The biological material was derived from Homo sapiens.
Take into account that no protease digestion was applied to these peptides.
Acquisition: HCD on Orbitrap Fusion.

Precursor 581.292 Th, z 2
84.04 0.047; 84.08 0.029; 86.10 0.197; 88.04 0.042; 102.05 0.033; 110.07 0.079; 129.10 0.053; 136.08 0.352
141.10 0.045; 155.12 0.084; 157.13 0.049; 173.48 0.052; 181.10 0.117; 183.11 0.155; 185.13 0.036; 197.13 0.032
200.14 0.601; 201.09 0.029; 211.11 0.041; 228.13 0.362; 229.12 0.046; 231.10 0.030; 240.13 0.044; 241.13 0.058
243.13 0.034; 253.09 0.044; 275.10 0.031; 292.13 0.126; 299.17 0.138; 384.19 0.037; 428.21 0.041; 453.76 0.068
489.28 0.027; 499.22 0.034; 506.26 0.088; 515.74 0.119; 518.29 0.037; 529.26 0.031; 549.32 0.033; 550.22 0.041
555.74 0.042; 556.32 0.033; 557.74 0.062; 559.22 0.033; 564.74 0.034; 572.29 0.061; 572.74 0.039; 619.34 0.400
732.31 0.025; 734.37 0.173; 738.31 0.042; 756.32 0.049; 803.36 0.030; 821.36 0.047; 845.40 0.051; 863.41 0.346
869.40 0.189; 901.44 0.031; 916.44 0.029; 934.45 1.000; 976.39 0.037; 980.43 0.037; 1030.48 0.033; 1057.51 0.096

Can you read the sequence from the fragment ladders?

The precursor is at m/z 581.292, its charge is 2+, and its neutral mass is 1160.569 Da.

From the C-terminus, the y series, with water plus one proton (19.018) as its origin:
y? 518.29: +499.27 = an unassigned stretch
y? 619.34: +101.05 = T
y? 734.37: +115.03 = D
y? 863.41: +129.04 = E
y? 934.45: +71.04 = A
Last y ion to whole peptide (MH+): 227.13 = perhaps A + R, or L/I + N, or Q + V (order unknown)

The b series is read from the N-terminus and starts from a proton (1.007):
b2 228.13: +227.12 = perhaps A + R, or L/I + N, or Q + V (order unknown)
b3 299.17: +71.04 = A
b4 428.21: +129.04 = E
b? 901.44: +473.23 = an unassigned stretch
b? 1030.48: +129.04 = E
Delta (MH+ - H2O - last b): 113.09 = L/I

Between the cleavages of b 901.44 and y 518.29, by the precursor mass: 257.15 = perhaps E + K, or R + T (order unknown)

So far the sequence reads {227.12}AEDT{257.15}EL, with masses in place of the unread parts. L is written for L/I.

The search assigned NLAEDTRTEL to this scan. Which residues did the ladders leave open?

NL accounts for the 227.12 gap (calc. 227.127).
RT accounts for the 257.15 gap (calc. 257.149).
The whole peptide comes to 1160.567 Da, against 1160.569 measured.

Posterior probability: 0.99
What each peak is:
- 84.04: Imm-E-18
- 86.10: Imm-L/I
- 88.04: Imm-D
- 102.05: Imm-E
- 157.13: internal LA-28
- 185.13: internal LA
- 200.14: a2
- 201.09: internal AE
- 211.11: b2-17
- 228.13: b2
- 231.10: internal TE
- 243.13: y2-18
- 299.17: b3
- 428.21: b4
- 515.74: b9(2+)
- 518.29: y4
- 572.29: parent-18(2+)
- 619.34: y5
- 734.37: y6
- 845.40: y7-18
- 863.41: y7
- 901.44: b8
- 916.44: y8-18
- 934.45: y8
- 1030.48: b9
Likely also present: YQLEQDHDL, 2+, precursor 580.76. Ions: b2 292.13, y3 384.19, y4 499.22, y6 756.32, y7 869.40